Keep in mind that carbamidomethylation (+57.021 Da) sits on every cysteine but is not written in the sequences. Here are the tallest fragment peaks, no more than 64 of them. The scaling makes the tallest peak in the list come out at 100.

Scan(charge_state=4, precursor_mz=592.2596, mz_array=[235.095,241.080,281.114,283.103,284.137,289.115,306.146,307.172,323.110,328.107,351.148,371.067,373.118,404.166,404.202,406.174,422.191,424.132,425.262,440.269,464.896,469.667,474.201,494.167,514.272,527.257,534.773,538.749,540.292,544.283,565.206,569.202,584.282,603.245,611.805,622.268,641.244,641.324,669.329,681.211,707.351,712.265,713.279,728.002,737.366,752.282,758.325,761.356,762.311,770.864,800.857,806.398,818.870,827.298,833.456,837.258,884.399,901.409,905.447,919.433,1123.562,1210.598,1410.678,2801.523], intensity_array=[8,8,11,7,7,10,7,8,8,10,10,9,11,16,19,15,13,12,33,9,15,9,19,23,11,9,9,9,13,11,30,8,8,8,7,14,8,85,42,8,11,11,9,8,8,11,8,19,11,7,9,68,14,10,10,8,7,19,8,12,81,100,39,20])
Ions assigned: y3 (425.262) | y4 (540.292) | y5 (669.329) | y6 (806.398) | y9 (1123.562) | y10 (1210.598) | y10³⁺ (404.202) | y11²⁺ (641.324) | y12 (1410.678) | y15²⁺ (901.409) | b5 (565.206) | b6 (712.265) | b7 (827.298) | y13-H2O²⁺ (761.356) | y14-H2O²⁺ (818.870) | a3 (306.146) | ACFD internal (494.167) | FIHE internal (527.257)
Candidates:
  N[Deamidated]AFACFDEEASGFIHEDHLR (prob. 0.95)
Monoisotopic mass: 2365.0070 Da
Mass error: +1.0 ppm
Matched intensity: 57%
Bond coverage: 11 of 19
Organism: Homo sapiens
Observed mass: 2365.009 Da

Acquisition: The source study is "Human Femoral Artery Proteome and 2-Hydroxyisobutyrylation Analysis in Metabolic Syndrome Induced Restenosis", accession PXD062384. Derived from Homo sapiens. Digestion was done with trypsin. Recorded on timsTOF Pro. Fragment peaks have been charge-reduced to 1+ wherever their charge could be determined.